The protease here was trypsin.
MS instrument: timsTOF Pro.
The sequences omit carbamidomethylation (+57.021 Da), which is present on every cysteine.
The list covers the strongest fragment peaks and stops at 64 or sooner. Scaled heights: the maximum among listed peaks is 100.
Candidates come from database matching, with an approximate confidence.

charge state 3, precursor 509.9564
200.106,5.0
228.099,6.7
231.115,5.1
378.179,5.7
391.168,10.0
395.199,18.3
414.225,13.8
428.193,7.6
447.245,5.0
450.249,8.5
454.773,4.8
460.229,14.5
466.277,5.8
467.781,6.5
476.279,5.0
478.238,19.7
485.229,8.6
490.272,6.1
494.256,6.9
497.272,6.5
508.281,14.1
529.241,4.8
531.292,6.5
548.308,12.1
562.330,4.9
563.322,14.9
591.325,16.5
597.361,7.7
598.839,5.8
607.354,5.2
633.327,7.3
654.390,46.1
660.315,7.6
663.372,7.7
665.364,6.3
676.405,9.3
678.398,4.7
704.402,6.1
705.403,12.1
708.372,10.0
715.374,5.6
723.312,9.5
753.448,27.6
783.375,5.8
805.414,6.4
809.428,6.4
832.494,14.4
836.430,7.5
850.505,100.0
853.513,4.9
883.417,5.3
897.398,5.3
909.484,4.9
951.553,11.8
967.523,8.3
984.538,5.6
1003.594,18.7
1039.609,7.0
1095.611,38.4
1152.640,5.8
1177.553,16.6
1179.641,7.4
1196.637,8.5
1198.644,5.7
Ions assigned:
| m/z | ion |
|---|---|
| 597.36 | y5 |
| 654.39 | y6 +G |
| 753.45 | y7 +V |
| 850.51 | y8 +P |
| 951.55 | y9 +T |
| 476.28 | y9(2+) |
| 1095.61 | y11 +GS |
| 548.31 | y11(2+) |
| 1196.64 | y12 +T |
| 598.84 | y12(2+) |
| 490.27 | b5 |
| 832.49 | y8-18 |
| 1179.64 | y12-17 |
| 663.37 | y13-18(2+) |
| 395.20 | internal GSHI |
| 478.24 | internal PVGSH |
Peptide: IAFTGSTPVGSHILK (prob. 0.99)
Modified residues: none
Chemical formula: C70H114N18O20
Calculated monoisotopic mass: 1526.8457 Da
Precursor mass error: +1.1 ppm
Explained intensity: 47%
Bond coverage: 8 of 14
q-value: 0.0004
Measured neutral mass: 1526.847 Da
Order not fixed by the main ion series: I1-F3, S11-K15